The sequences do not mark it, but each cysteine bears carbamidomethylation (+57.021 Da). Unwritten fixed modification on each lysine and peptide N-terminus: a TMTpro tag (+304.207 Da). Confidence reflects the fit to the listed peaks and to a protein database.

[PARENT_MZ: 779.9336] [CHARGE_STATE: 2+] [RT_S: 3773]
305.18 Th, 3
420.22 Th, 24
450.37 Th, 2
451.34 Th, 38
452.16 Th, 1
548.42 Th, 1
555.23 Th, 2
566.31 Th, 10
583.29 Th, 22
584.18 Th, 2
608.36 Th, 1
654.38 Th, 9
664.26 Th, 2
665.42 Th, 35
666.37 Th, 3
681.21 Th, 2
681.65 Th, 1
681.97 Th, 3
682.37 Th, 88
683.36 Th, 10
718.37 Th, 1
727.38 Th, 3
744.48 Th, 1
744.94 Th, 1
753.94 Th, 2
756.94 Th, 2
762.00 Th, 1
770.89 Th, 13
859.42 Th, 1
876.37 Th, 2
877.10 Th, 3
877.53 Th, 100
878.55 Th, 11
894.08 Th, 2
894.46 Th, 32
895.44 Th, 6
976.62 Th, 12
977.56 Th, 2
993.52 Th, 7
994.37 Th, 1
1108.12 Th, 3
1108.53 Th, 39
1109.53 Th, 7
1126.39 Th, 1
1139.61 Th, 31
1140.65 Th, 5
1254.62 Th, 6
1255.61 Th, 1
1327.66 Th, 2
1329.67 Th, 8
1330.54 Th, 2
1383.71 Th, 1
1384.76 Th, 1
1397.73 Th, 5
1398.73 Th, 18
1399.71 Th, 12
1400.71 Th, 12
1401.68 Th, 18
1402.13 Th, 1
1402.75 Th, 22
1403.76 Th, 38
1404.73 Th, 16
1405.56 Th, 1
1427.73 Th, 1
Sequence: DYVPDVDK, probability 99%
Mods: only the fixed ones | Chemical formula: C58[13C]14H113N11[15N]4O22 | Theoretical neutral mass: 1557.8536 Da | Error: -0.6 ppm | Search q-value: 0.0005 | Source protein: Xaa-Pro dipeptidyl-peptidase C-terminal domain-containing protein (KY5_7108, A0A291QKT7) | Protein's organism: Streptomyces formicae | Order not fixed by the main ion series: P4-D5
Ion assignments:
- b1, 420.22
- y1, 451.34
- y1 iso1, 452.16
- y2, 566.31
- b2, 583.29
- b2 iso1, 584.18
- a3, 654.38
- y3, 665.42
- y3 iso1, 666.37
- b3, 682.37
- b3 iso1, 683.36
- p-H2O^2, 770.89
- y5, 877.53
- y5 iso1, 878.55
- b5, 894.46
- b5 iso1, 895.44
- y6, 976.62
- y6 iso1, 977.56
- b6, 993.52
- b6 iso1, 994.37
- b7, 1108.53
- b7 iso1, 1109.53
- y7, 1139.61
- y7 iso1, 1140.65

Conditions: This one is from Streptomyces formicae. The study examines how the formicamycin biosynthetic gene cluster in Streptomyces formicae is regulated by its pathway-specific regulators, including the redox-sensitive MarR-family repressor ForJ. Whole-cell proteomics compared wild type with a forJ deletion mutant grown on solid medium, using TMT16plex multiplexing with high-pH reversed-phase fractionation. Sample details: material: whole-cell biomass; medium: SFM agar; time: 5 days growth. The proteins underwent trypsin digestion. Instrument: Orbitrap Eclipse; fragmentation: CID. Fragment tolerance: 0.5 m/z.